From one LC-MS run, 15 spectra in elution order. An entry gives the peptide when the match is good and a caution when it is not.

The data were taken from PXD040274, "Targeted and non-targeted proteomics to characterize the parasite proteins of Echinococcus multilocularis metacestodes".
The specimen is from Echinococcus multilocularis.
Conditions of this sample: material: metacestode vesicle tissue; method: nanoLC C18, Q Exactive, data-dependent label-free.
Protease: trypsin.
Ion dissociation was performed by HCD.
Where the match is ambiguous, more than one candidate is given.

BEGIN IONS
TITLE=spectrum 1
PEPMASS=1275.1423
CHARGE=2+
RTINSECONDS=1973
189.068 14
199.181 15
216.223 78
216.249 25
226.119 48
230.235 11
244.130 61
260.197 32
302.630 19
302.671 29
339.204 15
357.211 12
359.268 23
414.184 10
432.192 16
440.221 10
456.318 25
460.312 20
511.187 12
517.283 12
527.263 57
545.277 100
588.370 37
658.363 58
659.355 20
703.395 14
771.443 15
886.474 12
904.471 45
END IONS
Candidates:
1. GMDKLILDNNNNSTISNDGATVLK isolated at M+2 - good
PTMs: none; Molecular formula: C105H179N31O40S; Calculated mass: 2546.2646 Da; Intensity explained: 64%; Backbone bonds with an ion: 12 of 23; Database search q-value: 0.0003; Residues the ladder does not order: G1-M2, D3-K4, N9-I15, S16-N17, G19-A20, L23-K24
Marked peaks:
189.07,b2+
244.13,internal DK
260.20,y2+
357.21,internal DKL
359.27,y3+
414.18,b4-H2O+
432.19,b4+
460.31,y4+
517.28,a5+
527.26,b5-H2O+
545.28,b5+
588.37,y6+
658.36,b6+
703.40,y7+
771.44,b7+
886.47,b8+
904.47,y9+

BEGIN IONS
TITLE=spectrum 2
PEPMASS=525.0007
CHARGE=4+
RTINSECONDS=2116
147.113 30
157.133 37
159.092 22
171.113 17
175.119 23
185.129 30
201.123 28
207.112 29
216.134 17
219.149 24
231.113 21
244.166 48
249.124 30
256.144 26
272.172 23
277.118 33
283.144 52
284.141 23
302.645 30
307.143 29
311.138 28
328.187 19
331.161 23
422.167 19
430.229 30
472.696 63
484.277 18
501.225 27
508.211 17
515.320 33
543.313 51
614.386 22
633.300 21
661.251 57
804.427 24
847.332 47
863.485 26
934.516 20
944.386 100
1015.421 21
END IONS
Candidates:
1. SKDVLVEFYAPWC[Carbamidomethyl]GHC[Carbamidomethyl]K isolated at M+1 - firm
PTMs: carbamidomethylation on C13 and carbamidomethylation on C16; Molecular formula: C95H138N24O26S2; Calculated mass: 2094.9656 Da; Intensity explained: 63%; Backbone bonds with an ion: 11 of 16; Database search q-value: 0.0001; Residues the ladder does not order: S1-K2, V6-Y9, G14-H15
Marked peaks:
147.11,y1+
159.09,imm(W)
216.13,b2+
249.12,internal EF-CO
256.14,internal PW-CO
277.12,internal EF
283.14,internal FY-CO
284.14,internal PW
307.14,y2+
311.14,internal FY
328.19,internal DVL
331.16,b3+
430.23,b4+
472.70,y7++
501.23,y4+
508.21,y8++
515.32,a5+
543.31,b5+
661.25,y5+
847.33,y6+
944.39,y7+
1015.42,y8+

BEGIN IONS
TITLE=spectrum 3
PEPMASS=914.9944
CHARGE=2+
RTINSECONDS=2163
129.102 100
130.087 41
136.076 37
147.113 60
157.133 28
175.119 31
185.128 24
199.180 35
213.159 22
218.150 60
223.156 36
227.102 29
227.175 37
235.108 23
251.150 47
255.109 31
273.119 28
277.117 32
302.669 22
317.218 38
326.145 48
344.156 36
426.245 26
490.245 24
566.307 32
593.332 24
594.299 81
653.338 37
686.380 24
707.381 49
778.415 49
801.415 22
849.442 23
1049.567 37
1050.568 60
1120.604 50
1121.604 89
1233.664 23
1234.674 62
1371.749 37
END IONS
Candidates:
1. GNTALHIASLAGQFEVAK isolated at M+2 - firm
PTMs: none; Molecular formula: C81H131N23O25; Calculated mass: 1825.9686 Da; Intensity explained: 75%; Backbone bonds with an ion: 11 of 17; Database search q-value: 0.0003; Residues the ladder does not order: G1-T3, L5-H6, S9-L10, G12-Q13, F14-E15
Marked peaks:
129.10,y1-H2O+
130.09,y1-NH3+
147.11,y1+
157.13,internal AL-CO
185.13,internal AL
218.15,y2+
223.16,internal LH-CO
251.15,internal LH
255.11,b3-H2O+
273.12,b3+
277.12,internal FE
317.22,y3+
326.15,b4-H2O+
344.16,b4+
566.31,a6+
593.33,y5+
594.30,b6+
707.38,b7+
778.42,b8+
849.44,y8+
1049.57,b11+
1050.57,b11+ M+1
1120.60,y11+
1121.60,y11+ M+1
1233.66,y12+
1234.67,b13+

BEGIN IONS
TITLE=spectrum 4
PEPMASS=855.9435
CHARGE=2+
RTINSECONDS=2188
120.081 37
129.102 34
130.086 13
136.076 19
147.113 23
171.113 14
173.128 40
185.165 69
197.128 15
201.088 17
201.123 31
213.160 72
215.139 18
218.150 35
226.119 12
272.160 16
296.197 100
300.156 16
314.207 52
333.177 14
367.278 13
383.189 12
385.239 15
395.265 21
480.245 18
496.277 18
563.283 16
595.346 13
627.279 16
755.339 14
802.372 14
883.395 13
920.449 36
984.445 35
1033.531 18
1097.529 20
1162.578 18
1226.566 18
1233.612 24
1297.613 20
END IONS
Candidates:
1. VLTVAELTQQM[Oxidation]FDAK isolated at M+1 - firm
PTMs: oxidation on M11; Molecular formula: C75H124N18O25S; Calculated mass: 1708.8706 Da; Intensity explained: 86%; Backbone bonds with an ion: 13 of 14; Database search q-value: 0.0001; Residues the ladder does not order: V1-L2
Marked peaks:
120.08,imm(F)
129.10,y1-H2O+
130.09,y1-NH3+
147.11,y1+
171.11,internal VA
185.17,a2+
197.13,internal LT-H2O
201.09,internal AE
201.12,y2-NH3+
213.16,b2+
215.14,internal LT
218.15,y2+
272.16,internal TVA
296.20,b3-H2O+
300.16,internal VAE
314.21,b3+
333.18,y3+
395.27,b4-H2O+
480.25,y4+
563.28,y5-CH4SO+
595.35,b6-H2O+
627.28,y5+
755.34,y6+
883.40,y7+
920.45,y8-CH4SO+
984.45,y8+
1033.53,y9-CH4SO+
1097.53,y9+
1162.58,y10-CH4SO+
1226.57,y10+
1233.61,y11-CH4SO+
1297.61,y11+

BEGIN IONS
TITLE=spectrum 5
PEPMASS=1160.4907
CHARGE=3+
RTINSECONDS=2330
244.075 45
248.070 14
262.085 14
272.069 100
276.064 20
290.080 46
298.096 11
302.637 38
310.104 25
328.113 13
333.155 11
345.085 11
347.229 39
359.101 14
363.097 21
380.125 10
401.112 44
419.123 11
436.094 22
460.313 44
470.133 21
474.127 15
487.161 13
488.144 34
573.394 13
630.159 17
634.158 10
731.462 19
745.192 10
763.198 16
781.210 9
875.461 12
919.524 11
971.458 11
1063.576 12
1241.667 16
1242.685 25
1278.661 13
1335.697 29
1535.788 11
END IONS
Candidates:
1. EC[Carbamidomethyl]ESC[Carbamidomethyl]DC[Carbamidomethyl]LQGFQMC[Carbamidomethyl]HSLGGGTGSGMGTLLISK isolated at M+2 - speculative
2. EC[Carbamidomethyl]ESC[Carbamidomethyl]DC[Carbamidomethyl]LQ[Deamidated]GFQMC[Carbamidomethyl]HSLGGGTGSGMGTLLISK isolated at M+1 - speculative
3. EC[Carbamidomethyl]ESC[Carbamidomethyl]DC[Carbamidomethyl]LQGFQ[Deamidated]MC[Carbamidomethyl]HSLGGGTGSGMGTLLISK isolated at M+1 - speculative
Marked peaks (top candidate):
248.07,internal SC[Carbamidomethyl]
262.09,a2+
272.07,b2-H2O+
276.06,internal C[Carbamidomethyl]D
290.08,b2+
298.10,internal C[Carbamidomethyl]H
333.16,internal QGF
345.09,internal SC[Carbamidomethyl]D-H2O
347.23,y3+
363.10,internal SC[Carbamidomethyl]D
401.11,b3-H2O+
419.12,b3+
436.09,internal C[Carbamidomethyl]DC[Carbamidomethyl]
460.31,y4+
488.14,b4-H2O+
573.39,y5+
731.46,y7+
763.20,b6-H2O+
781.21,b6+
919.52,y9+
1063.58,y11+
1278.66,y14+
1335.70,y15+
1535.79,y17+

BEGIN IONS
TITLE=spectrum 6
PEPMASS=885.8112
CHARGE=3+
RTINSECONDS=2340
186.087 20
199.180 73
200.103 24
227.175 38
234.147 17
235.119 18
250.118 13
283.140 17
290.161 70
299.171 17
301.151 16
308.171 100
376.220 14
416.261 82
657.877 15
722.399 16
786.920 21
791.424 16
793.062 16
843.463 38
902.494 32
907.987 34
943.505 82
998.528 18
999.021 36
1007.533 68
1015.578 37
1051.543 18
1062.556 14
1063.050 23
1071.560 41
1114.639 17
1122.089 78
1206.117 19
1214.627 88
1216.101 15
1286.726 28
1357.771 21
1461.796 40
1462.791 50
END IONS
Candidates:
1. ILGQTQQAELEETGRVLSIGDGIAR isolated at M+1 - firm
PTMs: none; Molecular formula: C112H192N34O40; Calculated mass: 2653.4035 Da; Intensity explained: 60%; Backbone bonds with an ion: 12 of 24; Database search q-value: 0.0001; Residues the ladder does not order: G3-Q4, T13-G20, G22-R25
Marked peaks:
186.09,internal GQ
199.18,a2+
200.10,internal QA
227.18,b2+
299.17,internal LGQ
416.26,y4+
657.88,y13++
722.40,y14++
786.92,y15++
843.46,y16++
907.99,y17++
943.51,y18++
998.53,y19-H2O++
999.02,y19-NH3++
1007.53,y19++
1062.56,b20++
1063.05,y20-NH3++
1071.56,y20++
1122.09,y21++
1206.12,y23-NH3++
1214.63,y23++

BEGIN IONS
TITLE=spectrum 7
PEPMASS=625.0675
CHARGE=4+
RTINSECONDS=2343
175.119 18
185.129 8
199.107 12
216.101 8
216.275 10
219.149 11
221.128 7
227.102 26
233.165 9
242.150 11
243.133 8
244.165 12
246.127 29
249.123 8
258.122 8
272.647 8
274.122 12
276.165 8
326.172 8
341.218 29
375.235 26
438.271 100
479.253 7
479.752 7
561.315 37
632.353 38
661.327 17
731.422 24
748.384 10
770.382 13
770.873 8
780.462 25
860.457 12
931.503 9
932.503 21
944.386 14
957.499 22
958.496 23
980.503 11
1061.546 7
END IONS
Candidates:
1. GALEQEKEHIADFAPEVAWVTR isolated at M+1 - good
PTMs: none; Molecular formula: C112H170N30O35; Calculated mass: 2495.2445 Da; Intensity explained: 41%; Backbone bonds with an ion: 10 of 21; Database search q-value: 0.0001; Residues the ladder does not order: G1-L3, E4-D12, F13-A14
Marked peaks:
175.12,y1+
242.15,b3+
272.65,y4-NH3++
276.17,y2+
326.17,internal PEV
375.24,y3+
479.25,y8++
479.75,y8++ M+1
561.32,y4+
632.35,y5+
661.33,b12++
731.42,y6+
770.38,b14++
860.46,y7+
957.50,y8+
958.50,y8+ M+1

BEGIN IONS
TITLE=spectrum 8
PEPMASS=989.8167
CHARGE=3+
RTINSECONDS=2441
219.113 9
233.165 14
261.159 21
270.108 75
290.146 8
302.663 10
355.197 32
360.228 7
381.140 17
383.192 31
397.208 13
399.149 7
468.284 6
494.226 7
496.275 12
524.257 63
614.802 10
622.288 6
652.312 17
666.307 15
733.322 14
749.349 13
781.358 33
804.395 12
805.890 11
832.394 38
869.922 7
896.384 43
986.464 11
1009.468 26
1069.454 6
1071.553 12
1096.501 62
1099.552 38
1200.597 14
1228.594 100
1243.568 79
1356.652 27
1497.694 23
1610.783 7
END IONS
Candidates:
1. FAGEGDRVPGIEPGDIIFSLDEQPHDR isolated at M+1 - firm
PTMs: none; Molecular formula: C130H196N36O44; Calculated mass: 2965.4206 Da; Intensity explained: 90%; Backbone bonds with an ion: 16 of 26; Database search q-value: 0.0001; Residues the ladder does not order: F1-A2, G3-R7, P9-G10, P13-D15, P24-H25, D26-R27
Marked peaks:
219.11,b2+
233.17,internal IF-CO
261.16,internal IF
270.11,internal PGD
290.15,y2+
383.19,internal PGDI
397.21,internal PGIE
399.15,internal EPGD
496.28,internal PGDII
524.26,y4+
614.80,b12++
622.29,y10++
652.31,y5+
733.32,b7+
749.35,b15++
781.36,y6+
804.40,a8+
805.89,b16++
832.39,b8+
869.92,y15++
896.38,y7+
986.46,b10+
1009.47,y8+
1071.55,a11+
1096.50,y9+
1099.55,b11+
1200.60,a12+
1228.59,b12+
1243.57,y10+
1356.65,y11+
1497.69,b15+
1610.78,b16+

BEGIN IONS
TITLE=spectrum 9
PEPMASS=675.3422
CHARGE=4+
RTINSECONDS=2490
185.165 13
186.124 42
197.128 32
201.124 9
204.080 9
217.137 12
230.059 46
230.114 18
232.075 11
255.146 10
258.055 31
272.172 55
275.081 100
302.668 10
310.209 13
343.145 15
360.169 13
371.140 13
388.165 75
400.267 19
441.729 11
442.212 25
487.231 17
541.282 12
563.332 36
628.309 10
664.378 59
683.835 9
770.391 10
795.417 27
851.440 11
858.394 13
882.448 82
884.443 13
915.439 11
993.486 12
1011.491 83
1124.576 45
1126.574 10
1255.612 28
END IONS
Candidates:
1. C[Carbamidomethyl]NLVGKPVIC[Carbamidomethyl]ATQMLESMTYKPR isolated at M+2 - firm
PTMs: carbamidomethylation on C1 and carbamidomethylation on C10; Molecular formula: C115H194N32O34S4; Calculated mass: 2695.3318 Da; Intensity explained: 84%; Backbone bonds with an ion: 13 of 22; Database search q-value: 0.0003; Residues the ladder does not order: C1-N2, G5-I9, C10-Q13, P22-R23
Marked peaks:
186.12,internal GK
197.13,internal PV
204.08,internal C[Carbamidomethyl]A-CO
230.11,internal TQ
232.08,internal C[Carbamidomethyl]A
255.15,y2-NH3+
258.06,b2-NH3+
272.17,y2+
275.08,b2+
310.21,internal PVI
360.17,a3+
371.14,b3-NH3+
388.17,b3+
400.27,y3+
441.73,y7++
487.23,b4+
541.28,internal PVIC[Carbamidomethyl]A
563.33,y4+
628.31,y10++
664.38,y5+
770.39,y20+++
795.42,y6+
851.44,b8-NH3+
858.39,y14++
882.45,y7+
993.49,y8-H2O+
1011.49,y8+
1124.58,y9+
1255.61,y10+

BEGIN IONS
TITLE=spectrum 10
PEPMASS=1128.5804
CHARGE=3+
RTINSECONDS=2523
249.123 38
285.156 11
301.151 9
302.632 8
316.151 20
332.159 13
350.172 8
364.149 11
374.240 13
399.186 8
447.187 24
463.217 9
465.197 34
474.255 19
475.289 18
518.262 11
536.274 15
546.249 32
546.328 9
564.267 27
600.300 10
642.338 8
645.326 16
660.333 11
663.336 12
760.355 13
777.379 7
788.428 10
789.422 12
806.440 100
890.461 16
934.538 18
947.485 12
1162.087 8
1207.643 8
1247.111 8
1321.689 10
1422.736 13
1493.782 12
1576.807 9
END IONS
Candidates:
1. TFTDVVNIGIGGSDLGPVM[Oxidation]ATNC[Carbamidomethyl]LKPYATNLK isolated at M+1 - good
PTMs: oxidation on M19 and carbamidomethylation on C23; Molecular formula: C148H240N38O48S2; Calculated mass: 3381.6949 Da; Intensity explained: 88%; Backbone bonds with an ion: 18 of 31; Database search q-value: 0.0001; Residues the ladder does not order: T1-F2, G11-M19, C23-L24, P26-Y27, N30-K32
Marked peaks:
249.12,b2+
285.16,internal NIG
316.15,internal TDV
332.16,b3-H2O+
350.17,b3+
364.15,internal FTD
374.24,y3+
447.19,b4-H2O+
463.22,internal FTDV
465.20,b4+
475.29,y4+
536.27,a5+
546.25,b5-H2O+
546.33,y5+
564.27,b5+
645.33,b6-H2O+
660.33,internal PYATNL
663.34,b6+
760.36,b7-NH3+
777.38,b7+
788.43,y7-H2O+
789.42,y7-NH3+
806.44,y7+
890.46,b8+
934.54,y8+
947.49,b9+
1162.09,y22++
1207.64,y10+
1321.69,y11+
1422.74,y12+
1493.78,y13+
1576.81,y14-CH4SO+

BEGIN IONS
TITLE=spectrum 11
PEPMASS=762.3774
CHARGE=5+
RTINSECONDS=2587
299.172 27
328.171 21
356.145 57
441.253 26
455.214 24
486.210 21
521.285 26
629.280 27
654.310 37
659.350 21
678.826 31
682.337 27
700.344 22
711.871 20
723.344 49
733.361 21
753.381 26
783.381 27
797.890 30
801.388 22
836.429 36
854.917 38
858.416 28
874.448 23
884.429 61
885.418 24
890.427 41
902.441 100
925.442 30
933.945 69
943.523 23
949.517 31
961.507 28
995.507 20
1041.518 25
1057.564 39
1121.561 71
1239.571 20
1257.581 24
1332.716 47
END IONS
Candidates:
1. EMSRPVTTPEEVAQVATISANGDTSIGDLISDAM[Oxidation]KR isolated at M+2 - good
PTMs: oxidation on M34; Molecular formula: C157H265N45O60S2; Calculated mass: 3804.8510 Da; Intensity explained: 78%; Backbone bonds with an ion: 15 of 35; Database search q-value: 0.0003; Residues the ladder does not order: E1-V6, P9-E11, A13-I18, G22-D23, T24-I26, G27-D28, S31-D32, A33-R36
Marked peaks:
299.17,internal VAQ
356.15,internal PEE
455.21,internal PEEV
486.21,b4-H2O+
521.29,y4+
654.31,internal PEEVAQ
659.35,y6-CH4SO+
678.83,b12++
682.34,b6-H2O+
700.34,b6+
711.87,y13++
723.34,y6+
783.38,b7-H2O+
797.89,y15++
801.39,b7+
836.43,y7+
854.92,y16++
874.45,a8+
884.43,b8-H2O+
885.42,b8-NH3+
890.43,y17++
902.44,b8+
925.44,y18-NH3++
933.95,y18++
949.52,y8+
1057.56,y10-CH4SO+
1121.56,y10+
1239.57,b11-H2O+
1257.58,b11+

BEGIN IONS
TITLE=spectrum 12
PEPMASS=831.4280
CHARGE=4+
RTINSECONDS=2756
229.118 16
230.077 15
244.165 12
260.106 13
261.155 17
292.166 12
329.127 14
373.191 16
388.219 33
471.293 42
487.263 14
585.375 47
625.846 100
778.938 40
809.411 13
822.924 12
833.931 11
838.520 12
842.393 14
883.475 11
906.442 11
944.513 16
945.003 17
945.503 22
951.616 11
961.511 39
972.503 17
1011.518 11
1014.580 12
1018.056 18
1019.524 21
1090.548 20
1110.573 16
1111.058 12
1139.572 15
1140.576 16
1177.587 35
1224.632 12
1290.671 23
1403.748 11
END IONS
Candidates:
1. VINDNFGIVEGLMTTVHSYTATQKVVDGPSK isolated at M+2 - tentative
Marked peaks:
388.22,y4+
809.41,y15++
944.51,a9+
972.50,b9+
1110.57,y21++
1140.58,b11-H2O+
1224.63,y23++

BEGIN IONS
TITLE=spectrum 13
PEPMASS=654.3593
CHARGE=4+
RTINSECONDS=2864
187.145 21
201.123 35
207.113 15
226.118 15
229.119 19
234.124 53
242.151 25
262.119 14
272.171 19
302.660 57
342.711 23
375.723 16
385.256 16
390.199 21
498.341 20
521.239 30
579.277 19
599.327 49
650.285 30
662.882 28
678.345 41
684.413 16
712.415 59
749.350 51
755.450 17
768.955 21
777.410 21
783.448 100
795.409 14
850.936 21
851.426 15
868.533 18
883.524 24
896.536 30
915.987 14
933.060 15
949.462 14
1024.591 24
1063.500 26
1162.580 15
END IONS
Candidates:
1. SRLQNLAIQLADKVNSIVEMNEK isolated at M+1 - firm
PTMs: none; Molecular formula: C111H193N33O37S; Calculated mass: 2612.3956 Da; Intensity explained: 58%; Backbone bonds with an ion: 12 of 22; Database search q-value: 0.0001; Residues the ladder does not order: S1-N5, L10-K13, S16-I17, N21-K23
Marked peaks:
201.12,internal SI
229.12,internal VE
242.15,internal LQ
390.20,y3+
521.24,y4+
599.33,b5+
650.29,y5+
684.41,a6+
712.42,b6+
749.35,y6+
755.45,a7+
783.45,b7+
795.41,y14++
850.94,y15-NH3++
868.53,a8+
896.54,b8+
915.99,y16++
949.46,y8+
1024.59,b9+
1063.50,y9+
1162.58,y10+

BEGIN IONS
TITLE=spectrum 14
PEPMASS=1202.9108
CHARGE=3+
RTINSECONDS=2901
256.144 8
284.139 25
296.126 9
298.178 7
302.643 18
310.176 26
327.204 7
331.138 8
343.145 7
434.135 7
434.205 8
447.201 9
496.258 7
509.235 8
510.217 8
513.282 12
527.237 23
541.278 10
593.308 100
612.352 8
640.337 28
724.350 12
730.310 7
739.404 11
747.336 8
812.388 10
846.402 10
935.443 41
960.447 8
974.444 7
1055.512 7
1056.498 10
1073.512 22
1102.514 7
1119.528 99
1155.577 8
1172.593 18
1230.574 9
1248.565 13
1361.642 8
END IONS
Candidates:
1. VGYNPDTVNIVPISGWVGDNM[Oxidation]LEPSPNMPWYK isolated at M+1 - good
PTMs: oxidation on M21; Molecular formula: C164H241N39O49S2; Calculated mass: 3604.7007 Da; Intensity explained: 79%; Backbone bonds with an ion: 14 of 31; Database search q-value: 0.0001; Residues the ladder does not order: V1-N4, P5-T7, P12-M21, P24-S25, P26-N27, Y31-K32
Marked peaks:
256.14,internal PW-CO
284.14,internal PW
298.18,internal PIS
310.18,y2+
327.20,internal VNI
331.14,internal SGW
343.15,internal PNM
434.14,internal GDNM[Oxidation]
434.21,b4+
447.20,internal PWY
496.26,y3+
541.28,internal PISGW
593.31,y4+
724.35,y5+
730.31,b7-NH3+
747.34,b7+
846.40,b8+
935.44,y7+
960.45,b9+
1055.51,b10-H2O+
1056.50,b10-NH3+
1073.51,b10+
1102.51,y9-NH3+
1119.53,y9+
1155.58,b11-NH3+
1172.59,b11+
1230.57,y10-H2O+
1248.57,y10+
1361.64,y11+

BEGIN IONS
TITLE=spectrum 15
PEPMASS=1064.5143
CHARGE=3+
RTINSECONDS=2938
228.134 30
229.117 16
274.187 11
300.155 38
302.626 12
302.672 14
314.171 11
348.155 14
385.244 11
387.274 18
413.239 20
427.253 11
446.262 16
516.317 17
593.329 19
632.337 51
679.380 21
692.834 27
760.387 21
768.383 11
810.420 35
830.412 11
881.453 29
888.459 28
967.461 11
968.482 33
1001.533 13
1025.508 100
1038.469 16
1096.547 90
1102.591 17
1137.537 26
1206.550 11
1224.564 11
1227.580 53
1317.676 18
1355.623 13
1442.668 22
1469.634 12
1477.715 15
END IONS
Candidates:
1. EAFYGYVHAVSGPVVTASQMAGSAMYELVR isolated at M+1 - firm
PTMs: none; Molecular formula: C143H216N36O43S2; Calculated mass: 3189.5263 Da; Intensity explained: 57%; Backbone bonds with an ion: 17 of 29; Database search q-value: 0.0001; Residues the ladder does not order: E1-F3, Y4-A9, G12-V14, V15-A17, V29-R30
Marked peaks:
274.19,y2+
348.16,b3+
387.27,y3+
516.32,y4+
679.38,y5+
810.42,y6+
830.41,b16-H2O++
881.45,y7+
968.48,y8+
1025.51,y9+
1038.47,b9+
1096.55,y10+
1137.54,b10+
1206.55,b11-H2O+
1224.56,b11+
1227.58,y11+
1355.62,y12+
1442.67,y13+
1477.72,b14+